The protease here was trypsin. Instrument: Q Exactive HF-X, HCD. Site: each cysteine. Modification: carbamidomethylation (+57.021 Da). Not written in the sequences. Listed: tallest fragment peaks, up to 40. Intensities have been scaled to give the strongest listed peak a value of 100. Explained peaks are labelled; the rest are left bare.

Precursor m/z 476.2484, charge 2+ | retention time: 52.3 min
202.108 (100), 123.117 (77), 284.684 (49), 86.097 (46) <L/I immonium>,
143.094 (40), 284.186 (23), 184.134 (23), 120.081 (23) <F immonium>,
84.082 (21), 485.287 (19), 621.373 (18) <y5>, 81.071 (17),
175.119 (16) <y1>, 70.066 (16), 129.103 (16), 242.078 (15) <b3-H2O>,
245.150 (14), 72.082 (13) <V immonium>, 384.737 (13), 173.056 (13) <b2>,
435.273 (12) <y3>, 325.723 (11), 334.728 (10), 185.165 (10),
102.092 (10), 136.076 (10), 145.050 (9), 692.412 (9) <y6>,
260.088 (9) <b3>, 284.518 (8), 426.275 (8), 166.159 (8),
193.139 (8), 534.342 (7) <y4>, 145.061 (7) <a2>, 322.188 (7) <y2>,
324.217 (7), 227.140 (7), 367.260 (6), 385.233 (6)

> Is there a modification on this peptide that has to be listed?
No, none to report.

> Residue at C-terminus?
R = arginine.

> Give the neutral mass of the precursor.
It is 950.482 Da, since (m/z − 1.00728) × 2 gives that value.

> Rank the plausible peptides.
DGSASVLFR
Confidence: 0.99

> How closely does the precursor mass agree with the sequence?
Calc. m/z 476.2483, error +0.1 ppm.

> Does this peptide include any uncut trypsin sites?
No site was missed.

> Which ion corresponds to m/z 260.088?
The ion b3 gives the peak at m/z 260.088; it corresponds to the first 3 residues (DGS), charge 1+.